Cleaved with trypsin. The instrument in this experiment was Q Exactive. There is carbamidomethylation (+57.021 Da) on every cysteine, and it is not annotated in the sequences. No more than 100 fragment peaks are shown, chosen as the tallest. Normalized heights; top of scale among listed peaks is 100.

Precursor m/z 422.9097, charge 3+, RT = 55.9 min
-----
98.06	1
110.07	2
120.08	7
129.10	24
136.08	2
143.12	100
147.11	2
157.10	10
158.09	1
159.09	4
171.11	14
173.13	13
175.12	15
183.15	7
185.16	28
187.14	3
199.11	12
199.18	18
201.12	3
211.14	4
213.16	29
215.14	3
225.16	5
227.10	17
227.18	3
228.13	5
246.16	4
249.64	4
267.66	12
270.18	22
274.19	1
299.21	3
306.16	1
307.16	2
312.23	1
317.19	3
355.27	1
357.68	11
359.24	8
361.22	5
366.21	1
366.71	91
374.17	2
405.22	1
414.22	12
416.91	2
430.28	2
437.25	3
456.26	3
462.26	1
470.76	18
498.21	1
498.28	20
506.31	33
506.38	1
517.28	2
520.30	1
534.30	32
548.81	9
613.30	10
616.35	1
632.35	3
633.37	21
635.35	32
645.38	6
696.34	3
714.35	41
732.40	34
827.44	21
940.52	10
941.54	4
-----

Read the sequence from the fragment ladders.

With m/z 422.9097 and charge 3+, the precursor has a neutral mass of 1265.707 Da.

y fragments, read from the C-terminus, starting with one water and one proton (19.018):
y1 175.12: +156.10 = R
y2 274.19: +99.07 = V
y3 361.22: +87.03 = S
y4 498.28: +137.06 = H
y5 613.30: +115.02 = D
y6 714.35: +101.05 = T
y7 827.44: +113.09 = L/I
y8 940.52: +113.08 = L/I
MH+ - last y ion: 326.19 = a gap, not read here

The b-ion series, read from the N-terminus, with a start of 1.007 (one proton):
b2 171.11: +170.10 = perhaps A + V, or G + L/I (order unknown)
b3 228.13: +57.02 = G

Across the two ladders, b 228.13 to the complement of y 940.52: 99.07 = V

So far the sequence reads [gap 170.10]GVLLTDHSVR, with masses in place of the unread parts. Mass does not tell L from I, so L stands for either.

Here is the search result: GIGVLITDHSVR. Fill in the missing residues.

Gap 170.10 -> GI (170.106)
Peptide mass: 1265.709 Da (calculated).

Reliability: 99%
Marked peaks: 143.12 -> a2, 714.35 -> y6, 270.18 -> int(IGV), 827.44 -> y7, 498.28 -> y4, 470.76 -> y8 2+, 175.12 -> y1, 171.11 -> b2, 414.22 -> y7 2+, 357.68 -> y6 2+, 613.30 -> y5, 940.52 -> y8, 548.81 -> y10 2+, 361.22 -> y3, 228.13 -> b3, 249.64 -> y4 2+, 696.34 -> y6-H2O, 110.07 -> Imm-H, 307.16 -> y5 2+, 416.91 -> prec-H2O 3+, 158.09 -> y1-NH3, 405.22 -> y7-H2O 2+, 520.30 -> y9 2+, 274.19 -> y2